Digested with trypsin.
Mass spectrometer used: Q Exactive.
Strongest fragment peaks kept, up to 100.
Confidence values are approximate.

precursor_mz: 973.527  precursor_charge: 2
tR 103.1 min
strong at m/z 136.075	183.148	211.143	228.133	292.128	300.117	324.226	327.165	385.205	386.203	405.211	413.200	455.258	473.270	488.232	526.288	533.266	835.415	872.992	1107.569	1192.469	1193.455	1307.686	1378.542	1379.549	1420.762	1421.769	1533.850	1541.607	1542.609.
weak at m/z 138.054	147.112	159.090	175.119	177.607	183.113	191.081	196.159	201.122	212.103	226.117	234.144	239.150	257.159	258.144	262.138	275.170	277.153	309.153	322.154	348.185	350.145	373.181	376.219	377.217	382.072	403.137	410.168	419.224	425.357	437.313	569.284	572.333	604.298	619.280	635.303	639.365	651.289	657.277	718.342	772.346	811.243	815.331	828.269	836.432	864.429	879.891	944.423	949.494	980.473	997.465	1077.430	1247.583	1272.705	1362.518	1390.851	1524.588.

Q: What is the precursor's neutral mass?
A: The value is 1945.039 Da, the product of (m/z − 1.00728) and 2.

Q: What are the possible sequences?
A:
#1 SDPILISLKDEYVPTQK	very strong, 99%

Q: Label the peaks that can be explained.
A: 136.08 = Imm-Y, 147.11 = y1+, 257.16 = y2-H2O+, 258.14 = y2-NH3+, 275.17 = y2+, 300.12 = b3+, 309.15 = internal-PTQ-H2O, 324.23 = internal-PIL, 327.17 = internal-PTQ, 376.22 = y3+, 385.21 = a4+, 413.20 = b4+, 437.31 = internal-PILI, 455.26 = y4-H2O+, 473.27 = y4+, 526.29 = b5+, 572.33 = y5+, 639.37 = b6+, 836.43 = b15++, 864.43 = y7+, 1107.57 = y9+, 1307.69 = y11+, 1420.76 = y12+, 1421.77 = y12+ isotope, 1533.85 = y13+

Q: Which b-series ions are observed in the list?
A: b3, b4, b5, b6 and b15.

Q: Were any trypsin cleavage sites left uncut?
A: n = 1; after K9.

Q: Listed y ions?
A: y1, y2, y3, y4, y5, y7, y9, y11, y12 and y13.